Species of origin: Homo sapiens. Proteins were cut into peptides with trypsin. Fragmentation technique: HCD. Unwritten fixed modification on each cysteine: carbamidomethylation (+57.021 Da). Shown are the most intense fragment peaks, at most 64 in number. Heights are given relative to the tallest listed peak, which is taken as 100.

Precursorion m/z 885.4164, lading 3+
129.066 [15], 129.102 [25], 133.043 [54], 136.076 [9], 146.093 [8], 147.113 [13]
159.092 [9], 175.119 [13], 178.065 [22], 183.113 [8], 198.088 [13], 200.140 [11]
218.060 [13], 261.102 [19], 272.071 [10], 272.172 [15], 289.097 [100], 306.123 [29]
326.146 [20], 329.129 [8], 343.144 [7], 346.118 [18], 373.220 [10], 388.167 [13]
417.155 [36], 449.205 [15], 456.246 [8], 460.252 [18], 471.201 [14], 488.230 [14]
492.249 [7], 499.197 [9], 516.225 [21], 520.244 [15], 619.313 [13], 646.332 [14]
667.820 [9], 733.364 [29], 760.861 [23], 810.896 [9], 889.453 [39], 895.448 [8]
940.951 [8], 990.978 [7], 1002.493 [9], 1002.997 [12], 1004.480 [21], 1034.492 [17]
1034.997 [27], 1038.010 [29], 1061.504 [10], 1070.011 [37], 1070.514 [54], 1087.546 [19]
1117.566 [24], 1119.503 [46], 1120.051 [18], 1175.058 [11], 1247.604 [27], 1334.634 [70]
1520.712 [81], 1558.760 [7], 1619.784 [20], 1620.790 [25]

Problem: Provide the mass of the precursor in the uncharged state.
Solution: 2653.227 Da, the result of (m/z minus 1.00728) times 3.

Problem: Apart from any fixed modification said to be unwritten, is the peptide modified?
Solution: Yes. Present: oxidation on M9.

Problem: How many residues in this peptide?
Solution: 24 residues long.

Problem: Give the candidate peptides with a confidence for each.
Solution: AGCQVASTM[Oxidation]LVWSKDDGVSWSTPR, near certain, 99%

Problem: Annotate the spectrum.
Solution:
175.119 → y1
272.172 → y2
373.220 → y3
460.252 → y4
646.332 → y5
733.364 → y6
889.453 → y8
1004.480 → y9
1119.503 → y10
1247.604 → y11
1334.634 → y12
667.820 → y12++
1520.712 → y13
760.861 → y13++
1619.784 → y14
990.978 → y17++
1034.492 → y18++
1070.011 → y19++
129.066 → b2
289.097 → b3
417.155 → b4
516.225 → b5
1002.493 → y18-CH4SO++
1038.010 → y19-CH4SO++
1061.504 → y19-NH3++
1175.058 → y21-NH3++
499.197 → b5-NH3
261.102 → a3
488.230 → a5
218.060 → int(GC)
346.118 → int(GCQ)
388.167 → int(CQV)
449.205 → int(STM[Oxidation]L)
133.043 → Imm-C(cam)
159.092 → Imm-W
1002.997 → y18-CH4SO++ iso1
1034.997 → y18++ iso1
1070.514 → y19++ iso1
1620.790 → y14 iso1

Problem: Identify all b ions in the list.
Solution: b2, b3, b4 and b5.

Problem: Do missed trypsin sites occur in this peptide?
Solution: Count: 1. Location: after K14.

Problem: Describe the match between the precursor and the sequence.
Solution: Using the theoretical m/z of 885.4161, one obtains an error of +0.3 ppm.

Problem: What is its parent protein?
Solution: Sialidase-1 (NEU1, Q99519), residues 162 to 185.